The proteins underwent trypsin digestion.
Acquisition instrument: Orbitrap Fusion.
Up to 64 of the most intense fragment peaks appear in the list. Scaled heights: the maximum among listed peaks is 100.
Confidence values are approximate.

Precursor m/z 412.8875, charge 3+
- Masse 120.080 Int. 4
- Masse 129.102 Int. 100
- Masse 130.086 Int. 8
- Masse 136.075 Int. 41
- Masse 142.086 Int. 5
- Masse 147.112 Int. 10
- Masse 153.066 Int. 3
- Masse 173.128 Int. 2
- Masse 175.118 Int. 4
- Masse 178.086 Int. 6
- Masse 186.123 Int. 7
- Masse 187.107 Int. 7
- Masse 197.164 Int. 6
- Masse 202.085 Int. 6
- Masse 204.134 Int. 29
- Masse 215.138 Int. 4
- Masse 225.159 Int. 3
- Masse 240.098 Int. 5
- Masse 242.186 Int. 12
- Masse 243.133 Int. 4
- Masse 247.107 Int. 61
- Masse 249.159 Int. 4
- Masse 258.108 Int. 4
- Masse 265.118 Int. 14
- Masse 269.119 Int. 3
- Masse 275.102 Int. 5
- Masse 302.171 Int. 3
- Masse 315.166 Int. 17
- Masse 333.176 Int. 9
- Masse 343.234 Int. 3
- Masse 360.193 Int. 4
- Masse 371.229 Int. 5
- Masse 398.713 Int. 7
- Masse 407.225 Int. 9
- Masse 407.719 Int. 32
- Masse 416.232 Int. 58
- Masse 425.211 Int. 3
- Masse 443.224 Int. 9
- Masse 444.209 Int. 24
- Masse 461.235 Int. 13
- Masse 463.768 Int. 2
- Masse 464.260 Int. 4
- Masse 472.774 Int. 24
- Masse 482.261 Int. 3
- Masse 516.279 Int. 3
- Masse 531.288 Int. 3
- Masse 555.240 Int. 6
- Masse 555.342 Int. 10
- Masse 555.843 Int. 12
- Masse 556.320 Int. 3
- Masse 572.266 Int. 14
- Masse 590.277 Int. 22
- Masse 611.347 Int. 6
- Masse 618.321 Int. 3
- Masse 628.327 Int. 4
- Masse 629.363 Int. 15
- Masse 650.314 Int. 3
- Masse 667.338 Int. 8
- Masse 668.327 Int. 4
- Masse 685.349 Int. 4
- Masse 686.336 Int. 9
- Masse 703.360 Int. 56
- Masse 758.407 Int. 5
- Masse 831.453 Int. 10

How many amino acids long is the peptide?
Its length is 10 residues.

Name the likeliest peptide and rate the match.
EYIKLEQEGK
Assignment confidence: confident
Alternatives: n/a

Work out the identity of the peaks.
129.102 is y1-H2O | 130.086 is y1-NH3 | 136.075 is immonium Y | 147.112 is y1 | 186.123 is y2-H2O | 187.107 is y2-NH3 | 204.134 is y2 | 215.138 is int. LE-CO | 240.098 is int. EQ-H2O | 242.186 is int. IK | 243.133 is int. LE | 258.108 is int. EQ | 265.118 is a2 | 275.102 is b2-H2O | 315.166 is y3-H2O | 333.176 is y3 | 371.229 is int. KLE | 407.225 is y7-H2O^2 | 407.719 is y7-NH3^2 | 416.232 is y7^2 | 443.224 is y4-H2O | 444.209 is y4-NH3 | 461.235 is y4 | 463.768 is y8-H2O^2 | 464.260 is y8-NH3^2 | 472.774 is y8^2 | 516.279 is b4-H2O | 572.266 is y5-H2O | 590.277 is y5 | 629.363 is b5-H2O | 685.349 is y6-H2O | 686.336 is y6-NH3 | 703.360 is y6 | 758.407 is b6-H2O | 831.453 is y7